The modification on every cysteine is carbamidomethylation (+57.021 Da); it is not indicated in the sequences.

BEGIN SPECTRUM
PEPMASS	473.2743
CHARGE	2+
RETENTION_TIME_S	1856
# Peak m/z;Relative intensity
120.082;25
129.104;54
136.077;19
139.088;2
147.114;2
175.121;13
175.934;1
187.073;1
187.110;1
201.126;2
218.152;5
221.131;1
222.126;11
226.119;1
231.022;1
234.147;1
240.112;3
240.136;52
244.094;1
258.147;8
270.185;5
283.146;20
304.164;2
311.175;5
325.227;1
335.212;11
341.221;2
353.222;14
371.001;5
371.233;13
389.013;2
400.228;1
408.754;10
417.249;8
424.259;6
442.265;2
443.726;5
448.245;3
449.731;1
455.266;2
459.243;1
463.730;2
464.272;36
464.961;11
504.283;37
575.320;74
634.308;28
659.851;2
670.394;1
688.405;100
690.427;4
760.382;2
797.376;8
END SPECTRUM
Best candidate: EKLASLER (confident)
Mods: none; Calculated mass: 944.5291 Da; Bonds covered: 7 of 7; Species: Homo sapiens; Measured neutral mass: 944.534 Da
Fragment matches:
688.405	y6
575.320	y5
240.136	b2-H2O
504.283	y4
464.272	precursor-H2O^2
353.222	b3-H2O
371.233	b3
175.121	y1
408.754	y7^2
417.249	y3
258.147	b2
424.259	b4-H2O
304.164	y2
201.126	int SL
670.394	y6-H2O

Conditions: The sample was prepared from Homo sapiens. Digestion of the proteins employed trypsin. Tandem mass spectra were obtained by HCD.